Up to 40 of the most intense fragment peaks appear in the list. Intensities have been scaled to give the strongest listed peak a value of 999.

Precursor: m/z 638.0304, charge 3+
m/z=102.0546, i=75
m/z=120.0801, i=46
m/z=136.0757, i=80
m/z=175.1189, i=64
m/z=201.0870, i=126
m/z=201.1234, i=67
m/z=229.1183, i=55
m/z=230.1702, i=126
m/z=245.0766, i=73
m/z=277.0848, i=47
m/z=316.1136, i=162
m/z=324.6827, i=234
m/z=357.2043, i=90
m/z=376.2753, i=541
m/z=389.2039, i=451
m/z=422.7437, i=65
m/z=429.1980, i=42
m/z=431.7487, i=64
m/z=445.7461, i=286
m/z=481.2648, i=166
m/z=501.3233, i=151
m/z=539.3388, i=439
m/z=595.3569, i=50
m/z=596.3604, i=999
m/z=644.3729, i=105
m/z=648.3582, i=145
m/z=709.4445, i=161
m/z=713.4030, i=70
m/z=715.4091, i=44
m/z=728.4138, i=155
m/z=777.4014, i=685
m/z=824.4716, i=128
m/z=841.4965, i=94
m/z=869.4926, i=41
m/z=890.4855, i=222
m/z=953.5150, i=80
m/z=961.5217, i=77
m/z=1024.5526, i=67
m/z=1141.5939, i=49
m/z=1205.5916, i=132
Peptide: (+229.16)-AQALDLLDQAGLIADR
How sure: 0.90
Mods: a TMT 6/10/11-plex tag on the N-terminus; Chemical formula: C80[13C]4H143N22[15N]O27; Order not shown by the fragments: A1-D5, L7-Q9, G11-D15
Ions assigned:
m/z=102.0546, i=75, label=?
m/z=120.0801, i=46, label=?
m/z=136.0757, i=80, label=?
m/z=175.1189, i=64, label=y1
m/z=201.0870, i=126, label=?
m/z=201.1234, i=67, label=?
m/z=229.1183, i=55, label=?
m/z=230.1702, i=126, label=tag ion
m/z=245.0766, i=73, label=?
m/z=277.0848, i=47, label=?
m/z=316.1136, i=162, label=?
m/z=324.6827, i=234, label=?
m/z=357.2043, i=90, label=?
m/z=376.2753, i=541, label=?
m/z=389.2039, i=451, label=?
m/z=422.7437, i=65, label=?
m/z=429.1980, i=42, label=?
m/z=431.7487, i=64, label=?
m/z=445.7461, i=286, label=?
m/z=481.2648, i=166, label=?
m/z=501.3233, i=151, label=?
m/z=539.3388, i=439, label=?
m/z=595.3569, i=50, label=?
m/z=596.3604, i=999, label=b4-NH3
m/z=644.3729, i=105, label=y6
m/z=648.3582, i=145, label=?
m/z=709.4445, i=161, label=?
m/z=713.4030, i=70, label=?
m/z=715.4091, i=44, label=y7
m/z=728.4138, i=155, label=b5
m/z=777.4014, i=685, label=?
m/z=824.4716, i=128, label=b6-NH3
m/z=841.4965, i=94, label=b6
m/z=869.4926, i=41, label=?
m/z=890.4855, i=222, label=?
m/z=953.5150, i=80, label=?
m/z=961.5217, i=77, label=?
m/z=1024.5526, i=67, label=?
m/z=1141.5939, i=49, label=?
m/z=1205.5916, i=132, label=?
Probable co-eluting peptide: (+229.16)-ASLM(+15.99)ELAEDLGYK(+229.16), charge 3, m/z 638.68; its peaks: y1 376.28, b3 501.32, y2 539.34, b4 648.36, y4 709.44, b5 777.40, b6 890.49, y6 953.52, b7 961.52, y7 1024.55, b9 1205.59

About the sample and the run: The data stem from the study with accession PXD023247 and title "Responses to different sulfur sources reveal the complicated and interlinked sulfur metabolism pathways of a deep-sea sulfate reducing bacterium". organism=Oceanidesulfovibrio marinus. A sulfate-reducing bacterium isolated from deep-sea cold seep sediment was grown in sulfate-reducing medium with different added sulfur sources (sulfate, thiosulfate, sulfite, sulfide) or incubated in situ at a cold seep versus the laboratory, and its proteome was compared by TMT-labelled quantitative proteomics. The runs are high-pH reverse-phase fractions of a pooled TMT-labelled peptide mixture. Sample details: run type: fraction series; strain: CS1; material: cells. Cleavage enzyme: trypsin. Acquired on Q Exactive Plus with HCD.